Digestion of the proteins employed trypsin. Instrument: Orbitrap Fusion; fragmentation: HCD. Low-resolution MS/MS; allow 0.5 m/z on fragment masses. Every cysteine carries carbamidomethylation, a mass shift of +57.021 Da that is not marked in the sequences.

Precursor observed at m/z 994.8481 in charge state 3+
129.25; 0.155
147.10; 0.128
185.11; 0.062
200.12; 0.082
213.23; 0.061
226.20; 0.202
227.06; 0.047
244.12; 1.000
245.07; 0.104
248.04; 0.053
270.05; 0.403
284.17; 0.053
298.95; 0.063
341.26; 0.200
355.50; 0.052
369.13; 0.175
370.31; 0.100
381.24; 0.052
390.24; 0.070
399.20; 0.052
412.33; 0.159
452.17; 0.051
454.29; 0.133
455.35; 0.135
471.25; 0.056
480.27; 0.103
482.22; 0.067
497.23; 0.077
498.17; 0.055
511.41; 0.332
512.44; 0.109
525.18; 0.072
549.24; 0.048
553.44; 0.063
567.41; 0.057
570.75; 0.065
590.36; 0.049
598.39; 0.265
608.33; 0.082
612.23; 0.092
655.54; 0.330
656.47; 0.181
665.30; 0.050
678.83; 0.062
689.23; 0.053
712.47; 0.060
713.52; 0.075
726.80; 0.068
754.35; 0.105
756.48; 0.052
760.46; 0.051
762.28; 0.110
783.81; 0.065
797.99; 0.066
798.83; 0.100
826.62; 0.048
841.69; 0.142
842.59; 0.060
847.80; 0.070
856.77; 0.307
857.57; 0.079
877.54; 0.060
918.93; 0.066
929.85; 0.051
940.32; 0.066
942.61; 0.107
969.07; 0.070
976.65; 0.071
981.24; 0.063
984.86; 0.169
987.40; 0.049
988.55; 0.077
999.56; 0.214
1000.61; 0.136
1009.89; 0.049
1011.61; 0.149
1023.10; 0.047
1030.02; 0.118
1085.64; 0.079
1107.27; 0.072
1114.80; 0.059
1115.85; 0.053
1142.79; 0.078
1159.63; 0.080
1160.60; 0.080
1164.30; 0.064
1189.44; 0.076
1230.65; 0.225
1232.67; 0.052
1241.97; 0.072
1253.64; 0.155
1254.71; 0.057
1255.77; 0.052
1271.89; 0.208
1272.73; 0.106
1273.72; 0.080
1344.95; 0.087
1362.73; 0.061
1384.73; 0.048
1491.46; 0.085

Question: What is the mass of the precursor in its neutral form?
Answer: The m/z less the proton mass (1.00728), all multiplied by 3, is 2981.522 Da.

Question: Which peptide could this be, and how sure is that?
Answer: LVAQLSQGMTLEPGDVIACGTSVGSGPIPK
Probability: 0.99

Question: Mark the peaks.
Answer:
y(1) 147.10
y(2) 244.12
y(4) 454.29
y(5) 511.41
y(6) 598.39
y(7) 655.54
y(8) 754.35
y(9) 841.69
y(10) 942.61
y(11) 999.56
y(12) 1159.63
y(13) 1230.65
y(18)++ 856.77
b(2) 213.23
b(3) 284.17
b(4) 412.33
b(6) 612.23
b(11) 1142.79
b(12) 1271.89
y(1)-H2O 129.25
y(2)-H2O 226.20
b(10)-H2O 1011.61
b(12)-H2O 1253.64
y(5) M+1 512.44
y(7) M+1 656.47
y(9) M+1 842.59
y(11) M+1 1000.61
b(12) M+1 1272.73

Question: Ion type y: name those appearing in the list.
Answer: y1, y2, y4, y5, y6, y7, y8, y9, y10, y11, y12, y13 and y18.

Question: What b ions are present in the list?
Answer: b2, b3, b4, b6, b11 and b12.